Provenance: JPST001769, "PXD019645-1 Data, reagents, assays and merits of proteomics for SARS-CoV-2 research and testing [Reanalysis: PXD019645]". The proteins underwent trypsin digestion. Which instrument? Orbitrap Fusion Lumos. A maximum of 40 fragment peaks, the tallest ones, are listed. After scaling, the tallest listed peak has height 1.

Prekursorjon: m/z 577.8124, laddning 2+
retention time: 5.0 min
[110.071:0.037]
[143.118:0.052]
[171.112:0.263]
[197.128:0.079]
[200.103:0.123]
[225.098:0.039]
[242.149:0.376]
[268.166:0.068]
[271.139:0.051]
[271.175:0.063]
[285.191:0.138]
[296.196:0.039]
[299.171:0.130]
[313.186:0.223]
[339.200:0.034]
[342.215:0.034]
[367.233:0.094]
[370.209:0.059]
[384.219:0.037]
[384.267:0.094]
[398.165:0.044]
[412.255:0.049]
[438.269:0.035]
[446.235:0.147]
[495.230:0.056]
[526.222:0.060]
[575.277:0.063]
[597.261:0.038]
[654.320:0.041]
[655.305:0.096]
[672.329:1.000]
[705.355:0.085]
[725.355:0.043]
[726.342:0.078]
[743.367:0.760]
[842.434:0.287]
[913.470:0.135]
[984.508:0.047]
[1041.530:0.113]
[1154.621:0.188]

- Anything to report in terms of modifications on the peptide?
  No modification to report.

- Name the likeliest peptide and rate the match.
  LGAAVAPEGNQK - secure

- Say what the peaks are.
  a2 at 143.12; b2 at 171.11; GAA internal at 200.10; b3 at 242.15; VAP internal at 268.17; a4 at 285.19; GAAV internal at 299.17; b4 at 313.19; AVAP internal at 339.20; PEGN internal at 398.17; b5 at 412.26; y4 at 446.24; PEGNQ internal at 526.22; y5 at 575.28; y6-H2O at 654.32; y6-NH3 at 655.31; y6 at 672.33; y7-H2O at 725.36; y7-NH3 at 726.34; y7 at 743.37; y8 at 842.43; y9 at 913.47; y10 at 984.51; y11 at 1041.53; parent at 1154.62

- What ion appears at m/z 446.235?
  The signal at m/z 446.235 corresponds to y4, namely the last 4 residues (GNQK), charge 1+.

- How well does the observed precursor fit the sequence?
  Theory gives m/z 577.8118; the error is then +1.0 ppm.